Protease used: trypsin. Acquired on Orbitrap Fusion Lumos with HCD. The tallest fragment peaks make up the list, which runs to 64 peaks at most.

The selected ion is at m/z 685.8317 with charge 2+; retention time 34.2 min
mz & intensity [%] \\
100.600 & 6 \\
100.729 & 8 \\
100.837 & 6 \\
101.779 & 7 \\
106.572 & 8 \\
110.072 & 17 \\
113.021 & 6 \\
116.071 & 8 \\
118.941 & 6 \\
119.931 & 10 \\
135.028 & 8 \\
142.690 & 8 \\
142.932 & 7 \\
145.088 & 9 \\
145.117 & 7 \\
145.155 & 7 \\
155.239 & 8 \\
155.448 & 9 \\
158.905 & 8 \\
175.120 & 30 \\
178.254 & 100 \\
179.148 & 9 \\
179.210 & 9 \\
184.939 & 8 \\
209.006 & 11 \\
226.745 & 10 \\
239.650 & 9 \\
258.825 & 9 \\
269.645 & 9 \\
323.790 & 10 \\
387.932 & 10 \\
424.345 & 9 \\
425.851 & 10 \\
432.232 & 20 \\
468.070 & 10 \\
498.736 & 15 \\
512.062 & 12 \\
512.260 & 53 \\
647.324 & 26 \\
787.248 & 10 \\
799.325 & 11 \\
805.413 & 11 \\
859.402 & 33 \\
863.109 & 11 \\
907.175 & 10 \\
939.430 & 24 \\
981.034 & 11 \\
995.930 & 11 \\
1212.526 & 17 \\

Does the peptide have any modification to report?
Yes, it is modified: a TMT 6/10/11-plex tag on the N-terminus.

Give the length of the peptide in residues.
10 amino acid residues.

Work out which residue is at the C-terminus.
Arginine, R.

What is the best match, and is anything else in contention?
(tmt)-SDTNPDHAER (0.95)

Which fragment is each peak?
* 110.072 = imm H
* 175.120 = y1
* 432.232 = b2
* 498.736 = b7^2
* 512.260 = y4
* 647.324 = b4
* 859.402 = b6
* 939.430 = y8

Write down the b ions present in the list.
b2, b4, b6 and b7.

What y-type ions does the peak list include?
y1, y4 and y8.